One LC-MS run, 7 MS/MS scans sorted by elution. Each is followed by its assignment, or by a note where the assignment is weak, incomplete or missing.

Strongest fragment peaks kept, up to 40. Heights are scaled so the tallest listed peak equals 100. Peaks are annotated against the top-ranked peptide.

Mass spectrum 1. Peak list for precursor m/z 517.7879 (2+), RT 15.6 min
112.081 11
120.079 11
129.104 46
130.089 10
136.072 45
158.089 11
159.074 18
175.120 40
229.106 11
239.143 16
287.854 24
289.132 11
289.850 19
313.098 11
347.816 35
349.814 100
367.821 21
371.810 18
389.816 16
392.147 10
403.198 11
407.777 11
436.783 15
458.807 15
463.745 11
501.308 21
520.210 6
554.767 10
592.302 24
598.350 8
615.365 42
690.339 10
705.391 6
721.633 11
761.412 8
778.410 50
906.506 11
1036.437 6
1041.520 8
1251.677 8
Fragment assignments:
mz,ion
175.120,y1
501.308,y4
615.365,y5
778.410,y6
906.506,y7
158.089,y1-NH3
403.198,b3-NH3
136.072,immonium Y
Top candidate: QKYNNLVR
Est. probability: 0.90
Other candidates: none close
Source protein: Transcription termination factor Rho (rho, Q8NR58)
Organism: Corynebacterium glutamicum

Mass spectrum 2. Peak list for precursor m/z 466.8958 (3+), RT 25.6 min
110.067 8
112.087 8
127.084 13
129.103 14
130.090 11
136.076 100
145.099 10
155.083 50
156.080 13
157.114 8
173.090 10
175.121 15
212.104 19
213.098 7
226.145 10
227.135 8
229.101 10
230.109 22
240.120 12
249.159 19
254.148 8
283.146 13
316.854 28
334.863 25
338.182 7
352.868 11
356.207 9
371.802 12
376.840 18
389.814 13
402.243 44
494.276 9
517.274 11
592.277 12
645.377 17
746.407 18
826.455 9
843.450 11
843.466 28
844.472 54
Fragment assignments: -
Top candidate: no reliable match

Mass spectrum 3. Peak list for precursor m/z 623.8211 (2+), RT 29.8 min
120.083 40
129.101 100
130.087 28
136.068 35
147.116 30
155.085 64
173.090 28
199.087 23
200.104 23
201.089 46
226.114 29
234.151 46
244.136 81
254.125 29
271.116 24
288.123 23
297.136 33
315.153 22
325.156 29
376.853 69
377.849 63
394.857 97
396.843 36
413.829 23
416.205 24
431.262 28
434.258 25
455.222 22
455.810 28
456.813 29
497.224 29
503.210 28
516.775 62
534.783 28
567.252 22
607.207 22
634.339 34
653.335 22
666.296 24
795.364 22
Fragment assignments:
mz,ion
147.116,y1
434.258,y4
634.339,y6
200.104,b2
129.101,y1-H2O
130.087,y1-NH3
795.364,b8-H2O
Top candidate: QAAENVAESLSK
Est. probability: 0.50
Other candidates: none close

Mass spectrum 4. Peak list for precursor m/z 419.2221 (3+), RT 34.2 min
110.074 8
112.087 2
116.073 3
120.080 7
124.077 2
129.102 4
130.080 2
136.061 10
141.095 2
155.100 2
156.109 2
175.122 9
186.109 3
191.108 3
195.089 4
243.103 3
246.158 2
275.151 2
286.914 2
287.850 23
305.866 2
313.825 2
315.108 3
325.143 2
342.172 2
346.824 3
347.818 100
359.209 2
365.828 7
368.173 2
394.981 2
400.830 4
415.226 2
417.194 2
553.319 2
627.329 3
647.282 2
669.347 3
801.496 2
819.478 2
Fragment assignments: -
Top candidate: unidentified

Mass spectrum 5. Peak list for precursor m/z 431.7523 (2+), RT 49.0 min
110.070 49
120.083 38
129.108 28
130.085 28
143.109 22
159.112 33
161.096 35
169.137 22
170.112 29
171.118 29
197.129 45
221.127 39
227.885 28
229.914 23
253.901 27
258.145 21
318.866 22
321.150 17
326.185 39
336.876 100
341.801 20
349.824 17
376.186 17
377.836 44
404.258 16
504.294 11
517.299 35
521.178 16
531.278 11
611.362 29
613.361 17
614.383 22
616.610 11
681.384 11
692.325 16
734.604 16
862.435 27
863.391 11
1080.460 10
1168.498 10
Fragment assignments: -
Top candidate: no confident match

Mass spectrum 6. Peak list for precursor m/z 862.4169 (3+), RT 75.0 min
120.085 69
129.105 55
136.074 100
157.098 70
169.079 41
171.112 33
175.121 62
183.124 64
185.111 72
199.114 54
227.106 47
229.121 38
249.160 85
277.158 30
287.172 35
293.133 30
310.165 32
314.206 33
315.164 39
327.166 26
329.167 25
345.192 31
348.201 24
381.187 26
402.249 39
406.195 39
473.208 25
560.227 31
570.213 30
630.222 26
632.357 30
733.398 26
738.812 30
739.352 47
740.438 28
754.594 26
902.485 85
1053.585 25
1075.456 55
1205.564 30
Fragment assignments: -
Top candidate: not identified

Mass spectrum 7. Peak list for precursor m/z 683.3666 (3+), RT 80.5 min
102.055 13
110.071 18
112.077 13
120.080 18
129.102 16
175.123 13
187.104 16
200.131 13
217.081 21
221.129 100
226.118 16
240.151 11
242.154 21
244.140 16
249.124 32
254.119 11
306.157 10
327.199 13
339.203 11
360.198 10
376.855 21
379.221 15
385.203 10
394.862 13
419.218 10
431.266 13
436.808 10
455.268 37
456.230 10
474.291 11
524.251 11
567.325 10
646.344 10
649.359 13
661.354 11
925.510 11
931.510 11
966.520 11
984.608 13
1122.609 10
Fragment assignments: -
Top candidate: no confident match

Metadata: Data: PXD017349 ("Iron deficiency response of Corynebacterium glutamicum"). Origin (species): Corynebacterium glutamicum ATCC 13032. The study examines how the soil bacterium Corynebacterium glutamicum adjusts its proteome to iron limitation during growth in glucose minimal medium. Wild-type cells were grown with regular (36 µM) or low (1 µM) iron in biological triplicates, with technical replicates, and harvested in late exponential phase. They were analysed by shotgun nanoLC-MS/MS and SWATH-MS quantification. Cells disrupted by bead beating; soluble proteins digested in solution with trypsin; ultrafiltered through a 10 kDa filter; nanoLC-MS/MS shotgun (DDA) and SWATH-MS on a TripleTOF 6600. Sample details: strain: ATCC 13032; genotype: wild type; material: cells; medium: glucose minimal medium; time: late exponential phase; treatment: regular iron; dose: 36 µM iron. Protease for the digest: trypsin. The instrument in this experiment was TripleTOF 6600.